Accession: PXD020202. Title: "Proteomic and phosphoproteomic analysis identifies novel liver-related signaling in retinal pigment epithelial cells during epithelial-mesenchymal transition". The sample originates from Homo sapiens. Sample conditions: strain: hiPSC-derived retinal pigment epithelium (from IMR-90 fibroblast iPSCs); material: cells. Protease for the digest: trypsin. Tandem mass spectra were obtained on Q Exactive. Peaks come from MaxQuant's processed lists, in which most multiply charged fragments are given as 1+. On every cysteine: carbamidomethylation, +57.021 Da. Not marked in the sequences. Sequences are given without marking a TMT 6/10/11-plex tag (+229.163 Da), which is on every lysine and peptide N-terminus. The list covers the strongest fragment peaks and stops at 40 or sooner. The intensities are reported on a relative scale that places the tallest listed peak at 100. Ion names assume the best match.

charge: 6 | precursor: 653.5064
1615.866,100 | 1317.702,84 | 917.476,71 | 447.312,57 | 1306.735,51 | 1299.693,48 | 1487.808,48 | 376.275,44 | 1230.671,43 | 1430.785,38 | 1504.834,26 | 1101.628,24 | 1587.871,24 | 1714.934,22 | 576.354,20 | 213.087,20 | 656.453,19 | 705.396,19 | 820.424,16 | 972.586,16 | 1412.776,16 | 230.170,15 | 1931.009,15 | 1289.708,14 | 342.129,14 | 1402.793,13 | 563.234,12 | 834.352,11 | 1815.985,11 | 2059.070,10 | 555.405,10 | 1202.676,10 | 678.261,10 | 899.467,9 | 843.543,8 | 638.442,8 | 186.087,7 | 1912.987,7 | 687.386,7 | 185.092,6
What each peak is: 185.092 -> int. PD-CO | 186.087 -> int. GQ | 213.087 -> int. PD | 230.170 -> whole tag | 342.129 -> int. PDE | 376.275 -> y1 | 447.312 -> y2 | 576.354 -> y3 | 687.386 -> y4-H2O | 705.396 -> y4 | 820.424 -> y5 | 843.543 -> b3 | 899.467 -> y6-H2O | 917.476 -> y6 | 972.586 -> b4 | 1101.628 -> b5 | 1202.676 -> a6 | 1230.671 -> b6 | 1289.708 -> a7 | 1299.693 -> b7-H2O | 1317.702 -> b7 | 1402.793 -> a8 | 1412.776 -> b8-H2O | 1430.785 -> b8 | 1487.808 -> b9 | 1587.871 -> a10 | 1615.866 -> b10 | 1714.934 -> b11 | 1815.985 -> b12 | 1912.987 -> b13-H2O | 1931.009 -> b13 | 2059.070 -> b14
Ranked matches:
1. QKQEEESLGQVTDQVEVNAQNSVPDEEAK (0.99)
Mods: only the fixed ones
Molecular formula: C156[13C]12H274N41[15N]3O62
Monoisotopic mass: 3914.9954 Da
Precursor error: -0.2 ppm
Intensity explained: 85%
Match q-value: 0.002